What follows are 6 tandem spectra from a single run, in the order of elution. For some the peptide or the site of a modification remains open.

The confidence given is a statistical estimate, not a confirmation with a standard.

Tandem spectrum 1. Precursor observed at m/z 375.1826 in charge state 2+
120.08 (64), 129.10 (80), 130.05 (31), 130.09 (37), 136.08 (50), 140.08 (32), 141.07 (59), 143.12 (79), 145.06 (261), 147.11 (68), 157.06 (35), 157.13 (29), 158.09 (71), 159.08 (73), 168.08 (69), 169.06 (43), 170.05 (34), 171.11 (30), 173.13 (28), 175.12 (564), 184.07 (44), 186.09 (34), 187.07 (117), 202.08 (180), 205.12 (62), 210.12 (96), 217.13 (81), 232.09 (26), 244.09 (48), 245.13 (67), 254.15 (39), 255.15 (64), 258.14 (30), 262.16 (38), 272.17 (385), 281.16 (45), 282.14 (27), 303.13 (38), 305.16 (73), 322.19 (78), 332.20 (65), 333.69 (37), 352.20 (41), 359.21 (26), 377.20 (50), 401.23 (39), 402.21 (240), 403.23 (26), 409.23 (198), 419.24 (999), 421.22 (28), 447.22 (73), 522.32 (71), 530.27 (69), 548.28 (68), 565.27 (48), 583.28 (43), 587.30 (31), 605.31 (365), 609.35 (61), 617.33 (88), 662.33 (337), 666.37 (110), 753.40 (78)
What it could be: {"SGGEPFR": "secure"}
Peak labels: 120.08: imm(F), 145.06: b2, 158.09: y1-NH3, 159.08: int GE-CO, 169.06: int GE-H2O, 175.12: y1, 184.07: b3-H2O, 187.07: int GE, 202.08: b3, 217.13: int PF-CO, 244.09: int GGE, 245.13: int PF, 305.16: y2-NH3, 322.19: y2, 401.23: y3-H2O, 402.21: y3-NH3, 419.24: y3, 530.27: y4-H2O, 548.28: y4, 587.30: y5-H2O, 605.31: y5, 662.33: y6

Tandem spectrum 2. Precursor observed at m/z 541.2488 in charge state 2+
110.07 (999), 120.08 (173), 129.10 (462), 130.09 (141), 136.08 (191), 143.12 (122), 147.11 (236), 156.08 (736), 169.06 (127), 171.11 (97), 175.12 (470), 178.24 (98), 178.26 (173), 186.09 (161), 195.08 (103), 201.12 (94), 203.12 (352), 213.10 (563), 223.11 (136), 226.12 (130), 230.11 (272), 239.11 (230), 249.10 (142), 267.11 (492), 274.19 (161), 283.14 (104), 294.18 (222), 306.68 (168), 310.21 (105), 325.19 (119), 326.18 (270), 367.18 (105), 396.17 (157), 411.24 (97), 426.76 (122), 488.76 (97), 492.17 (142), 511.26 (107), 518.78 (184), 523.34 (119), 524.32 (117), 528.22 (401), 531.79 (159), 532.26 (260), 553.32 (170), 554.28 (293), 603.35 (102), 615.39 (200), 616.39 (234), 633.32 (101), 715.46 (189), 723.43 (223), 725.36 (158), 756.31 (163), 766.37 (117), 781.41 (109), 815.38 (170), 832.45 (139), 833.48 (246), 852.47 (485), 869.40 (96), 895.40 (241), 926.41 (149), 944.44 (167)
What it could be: {"HEFNPMLGH": "secure"}
Peak labels: 110.07: imm(H), 120.08: imm(F), 156.08: y1, 213.10: y2, 239.11: a2, 249.10: b2-H2O, 267.11: b2, 326.18: y3, 396.17: b3-H2O, 528.22: b4, 554.28: y5, 756.31: b6, 815.38: y7, 869.40: b7, 926.41: b8, 944.44: y8

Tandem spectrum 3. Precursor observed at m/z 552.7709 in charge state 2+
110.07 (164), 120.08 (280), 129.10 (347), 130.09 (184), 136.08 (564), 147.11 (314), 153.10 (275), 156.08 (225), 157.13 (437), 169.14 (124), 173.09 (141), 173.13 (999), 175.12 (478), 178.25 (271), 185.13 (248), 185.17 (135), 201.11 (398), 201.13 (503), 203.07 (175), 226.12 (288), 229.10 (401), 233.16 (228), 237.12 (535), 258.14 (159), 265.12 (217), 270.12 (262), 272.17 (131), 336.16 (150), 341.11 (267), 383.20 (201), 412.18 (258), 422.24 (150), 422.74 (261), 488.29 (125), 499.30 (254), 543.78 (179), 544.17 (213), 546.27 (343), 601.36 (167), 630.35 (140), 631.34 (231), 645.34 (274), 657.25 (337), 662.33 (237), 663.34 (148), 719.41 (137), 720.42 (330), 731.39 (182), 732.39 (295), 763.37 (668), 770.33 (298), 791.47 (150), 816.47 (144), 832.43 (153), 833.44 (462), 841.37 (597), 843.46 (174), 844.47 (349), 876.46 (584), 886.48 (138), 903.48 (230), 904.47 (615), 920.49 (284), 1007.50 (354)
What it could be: {"SDGSLVYLGGH": "probable"}
Peak labels: 110.07: imm(H), 136.08: imm(Y), 156.08: y1, 203.07: b2, 270.12: y3, 383.20: y4, 546.27: y5, 645.34: y6

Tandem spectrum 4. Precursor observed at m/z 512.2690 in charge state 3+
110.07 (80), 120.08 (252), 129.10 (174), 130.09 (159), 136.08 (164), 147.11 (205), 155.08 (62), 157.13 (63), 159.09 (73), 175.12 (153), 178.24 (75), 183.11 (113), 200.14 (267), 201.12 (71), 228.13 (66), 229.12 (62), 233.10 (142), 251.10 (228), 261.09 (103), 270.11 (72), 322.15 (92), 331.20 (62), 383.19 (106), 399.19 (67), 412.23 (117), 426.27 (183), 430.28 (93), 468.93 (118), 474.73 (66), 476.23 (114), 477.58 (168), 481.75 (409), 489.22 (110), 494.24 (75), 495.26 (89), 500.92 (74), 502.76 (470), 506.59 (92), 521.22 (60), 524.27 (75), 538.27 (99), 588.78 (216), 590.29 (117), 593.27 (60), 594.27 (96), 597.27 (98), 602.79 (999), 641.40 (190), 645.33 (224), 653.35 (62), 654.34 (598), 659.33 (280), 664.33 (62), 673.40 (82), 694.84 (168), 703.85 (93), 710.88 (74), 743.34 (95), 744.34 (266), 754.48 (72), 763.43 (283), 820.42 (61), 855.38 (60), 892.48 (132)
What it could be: {"NLGVGQQQLVEIAK and a calcium ion in place of two protons (+37.947 Da), position not fixed by the fragments": "uncertain"}
Peak labels: 129.10: y1-H2O, 130.09: y1-NH3, 147.11: y1, 200.14: a2, 201.12: y2-NH3, 228.13: b2, 506.59: precursor-NH3+++, 645.33: y12-H2O++, 654.34: y12++, 710.88: y13++, 820.42: y7-H2O

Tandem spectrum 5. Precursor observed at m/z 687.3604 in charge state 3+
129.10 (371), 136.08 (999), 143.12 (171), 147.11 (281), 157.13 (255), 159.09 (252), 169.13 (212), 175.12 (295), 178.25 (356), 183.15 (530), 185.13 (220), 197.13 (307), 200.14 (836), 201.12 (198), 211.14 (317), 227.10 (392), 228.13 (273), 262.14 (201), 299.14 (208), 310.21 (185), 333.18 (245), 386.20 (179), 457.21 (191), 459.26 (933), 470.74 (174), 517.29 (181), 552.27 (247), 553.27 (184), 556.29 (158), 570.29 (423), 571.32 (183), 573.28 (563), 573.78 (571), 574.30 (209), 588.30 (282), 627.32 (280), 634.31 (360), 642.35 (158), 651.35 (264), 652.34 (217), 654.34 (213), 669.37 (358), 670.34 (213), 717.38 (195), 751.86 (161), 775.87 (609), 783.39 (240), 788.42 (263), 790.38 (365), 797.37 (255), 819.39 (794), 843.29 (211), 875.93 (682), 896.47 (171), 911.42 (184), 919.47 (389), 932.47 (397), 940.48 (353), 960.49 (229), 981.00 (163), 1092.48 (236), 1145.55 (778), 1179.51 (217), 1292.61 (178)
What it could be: {"VPIISPSATSPDVTVDPQSK with a sodium ion in place of a proton (+21.982 Da) (unlocalised)": "uncertain"}
Peak labels: 129.10: y1-H2O, 147.11: y1, 169.13: a2, 197.13: b2, 310.21: b3, 459.26: y4, 654.34: y19+++, 775.87: y15++, 819.39: y16++, 875.93: y17++, 932.47: y18++, 981.00: y19++

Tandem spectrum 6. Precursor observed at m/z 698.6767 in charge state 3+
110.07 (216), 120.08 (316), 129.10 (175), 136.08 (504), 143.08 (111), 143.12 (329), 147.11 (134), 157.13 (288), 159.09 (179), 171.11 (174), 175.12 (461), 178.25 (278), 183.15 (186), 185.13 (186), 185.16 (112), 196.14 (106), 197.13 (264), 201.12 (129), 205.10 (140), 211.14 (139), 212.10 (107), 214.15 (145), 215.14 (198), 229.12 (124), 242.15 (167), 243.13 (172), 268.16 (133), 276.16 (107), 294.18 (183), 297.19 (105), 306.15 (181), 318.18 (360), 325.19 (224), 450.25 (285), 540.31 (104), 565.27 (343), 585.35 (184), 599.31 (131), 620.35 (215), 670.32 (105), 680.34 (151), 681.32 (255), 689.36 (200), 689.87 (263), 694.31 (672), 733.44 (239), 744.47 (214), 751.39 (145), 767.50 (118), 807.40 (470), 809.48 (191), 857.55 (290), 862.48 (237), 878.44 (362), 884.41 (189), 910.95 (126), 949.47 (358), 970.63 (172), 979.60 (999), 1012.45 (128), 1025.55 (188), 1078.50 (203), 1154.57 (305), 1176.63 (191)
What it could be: {"ALTATDGGAGSLEAAIEDFQR at M+1": "probable"}
Peak labels: 120.08: imm(F), 157.13: a2, 175.12: y1, 185.13: b2, 268.16: b3-H2O, 450.25: y3, 565.27: y4, 694.31: y5, 807.40: y6, 878.44: y7, 884.41: b11-H2O, 949.47: y8

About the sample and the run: The sample was sourced from Moorella thermoacetica ATCC 39073. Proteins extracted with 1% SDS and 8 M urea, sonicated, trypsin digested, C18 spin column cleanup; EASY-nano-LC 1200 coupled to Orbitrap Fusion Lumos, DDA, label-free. Sample conditions: strain: ATCC 39073. Proteins were subjected to digestion with trypsin. Fragmentation by HCD; spectra measured on Orbitrap Fusion Lumos.